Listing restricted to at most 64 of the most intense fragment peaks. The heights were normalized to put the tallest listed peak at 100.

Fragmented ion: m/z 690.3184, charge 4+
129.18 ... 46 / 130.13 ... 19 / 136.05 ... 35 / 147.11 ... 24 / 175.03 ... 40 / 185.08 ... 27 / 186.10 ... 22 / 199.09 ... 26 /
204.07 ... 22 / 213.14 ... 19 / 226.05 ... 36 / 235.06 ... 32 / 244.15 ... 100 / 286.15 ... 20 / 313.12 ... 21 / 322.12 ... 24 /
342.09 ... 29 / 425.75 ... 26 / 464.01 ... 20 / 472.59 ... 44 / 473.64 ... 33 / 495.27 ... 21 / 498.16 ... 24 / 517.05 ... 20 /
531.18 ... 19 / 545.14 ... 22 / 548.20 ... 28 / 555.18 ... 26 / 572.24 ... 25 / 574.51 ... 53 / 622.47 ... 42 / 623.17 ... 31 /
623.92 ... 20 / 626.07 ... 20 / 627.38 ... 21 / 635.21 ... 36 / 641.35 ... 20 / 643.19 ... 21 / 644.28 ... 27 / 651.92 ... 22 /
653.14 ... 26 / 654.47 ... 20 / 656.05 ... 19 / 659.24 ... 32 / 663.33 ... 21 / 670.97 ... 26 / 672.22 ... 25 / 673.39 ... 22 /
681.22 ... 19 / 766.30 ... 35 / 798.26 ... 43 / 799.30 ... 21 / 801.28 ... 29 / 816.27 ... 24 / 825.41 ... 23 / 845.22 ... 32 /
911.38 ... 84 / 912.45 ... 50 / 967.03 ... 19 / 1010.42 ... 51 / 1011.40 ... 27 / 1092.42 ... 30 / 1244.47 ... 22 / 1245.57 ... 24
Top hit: KNVTES[+79.9663]PSFSAGDNPHVLYSPEFR 55% / KNVTESPS[+79.9663]FSAGDNPHVLYSPEFR 35% / KNVTESPSFS[+79.9663]AGDNPHVLYSPEFR 5%
Localization is not certain.
Peaks accounted for, assuming the first:
ion	m/z
y1 +R	175.03
y2 +F	322.12
y4 +PE	548.20
y5 +S	635.21
y6 +Y	798.26
y7 +L	911.38
y8 +V	1010.42
y10 +PH	1244.47
y13 2+ +GDN	766.30
y14 2+ +A	801.28
y15 2+ +S	845.22
b3 +KNV	342.09
b5 +TE	572.24
b12 2+	643.19
b18 3+	654.47
y4-NH3	531.18
b5-NH3	555.18
b8-H3PO4	825.41
b13-H3PO4 2+	651.92
y3 2+ or b2-NH3	226.05
imm. Y	136.05
y6 13C	799.30
y7 13C	912.45
y8 13C	1011.40

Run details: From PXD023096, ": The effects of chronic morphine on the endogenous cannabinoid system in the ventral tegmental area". The material is from Rattus norvegicus. Which instrument? Orbitrap Fusion Lumos. Fragment masses are of low resolution, good to about 0.5 m/z.